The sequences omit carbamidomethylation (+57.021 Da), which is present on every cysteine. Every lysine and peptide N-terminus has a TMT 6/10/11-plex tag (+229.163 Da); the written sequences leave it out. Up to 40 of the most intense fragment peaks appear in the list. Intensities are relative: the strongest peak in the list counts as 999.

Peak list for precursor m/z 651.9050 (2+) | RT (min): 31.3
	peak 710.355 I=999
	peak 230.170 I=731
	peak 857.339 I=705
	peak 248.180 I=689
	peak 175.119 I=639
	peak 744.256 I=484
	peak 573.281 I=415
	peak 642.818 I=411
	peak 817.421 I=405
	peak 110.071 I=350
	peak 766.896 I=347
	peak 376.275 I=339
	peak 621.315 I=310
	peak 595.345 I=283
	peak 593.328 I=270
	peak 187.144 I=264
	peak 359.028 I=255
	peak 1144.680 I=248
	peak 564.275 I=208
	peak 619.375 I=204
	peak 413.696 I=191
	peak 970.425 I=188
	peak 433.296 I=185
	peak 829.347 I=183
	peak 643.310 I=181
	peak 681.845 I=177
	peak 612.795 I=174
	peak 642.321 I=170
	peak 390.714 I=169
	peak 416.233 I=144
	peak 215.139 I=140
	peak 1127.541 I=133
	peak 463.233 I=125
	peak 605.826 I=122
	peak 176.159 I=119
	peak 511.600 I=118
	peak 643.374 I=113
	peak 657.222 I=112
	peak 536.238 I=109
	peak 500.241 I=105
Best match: EAADVVLK
Confidence in the match: low, 55%
Alternatives: none of these (low, 45%)
Observed mass: 1301.795 Da
Peaks accounted for: y1 +K (376.275), tag ion (230.170)

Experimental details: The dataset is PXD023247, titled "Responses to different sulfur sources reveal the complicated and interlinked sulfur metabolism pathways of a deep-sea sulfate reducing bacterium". Species sampled: Oceanidesulfovibrio marinus. Conditions of this sample: run type: fraction series; strain: CS1; material: cells. The digestion used trypsin. The instrument in this experiment was Q Exactive Plus; ions were fragmented by HCD.